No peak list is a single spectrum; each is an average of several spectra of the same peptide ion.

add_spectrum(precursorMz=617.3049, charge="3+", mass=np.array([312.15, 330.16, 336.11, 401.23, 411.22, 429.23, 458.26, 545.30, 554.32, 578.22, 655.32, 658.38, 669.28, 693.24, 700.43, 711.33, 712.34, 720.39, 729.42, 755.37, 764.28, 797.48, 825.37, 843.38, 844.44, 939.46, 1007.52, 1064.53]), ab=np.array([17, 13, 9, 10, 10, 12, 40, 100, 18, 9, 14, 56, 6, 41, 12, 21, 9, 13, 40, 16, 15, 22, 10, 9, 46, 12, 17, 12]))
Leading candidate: LESVPEMGYDALSSVPR - very high, 99%
Calculated monoisotopic mass: 1848.8928 Da
Intensity explained: 77%
Bond coverage: 10 of 16
What each peak is: 312.15 b3-H2O; 330.16 b3; 336.11 internal GYD; 401.23 a4; 411.22 b4-H2O; 429.23 b4; 458.26 y4; 545.30 y5; 578.22 internal PEMGY; 655.32 b6; 658.38 y6; 693.24 internal PEMGYD; 711.33 y13^2; 729.42 y7; 825.37 b8-H2O; 843.38 b8; 844.44 y8; 1064.53 y10

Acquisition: The sample is from Zea mays. The method of fragmentation was CID.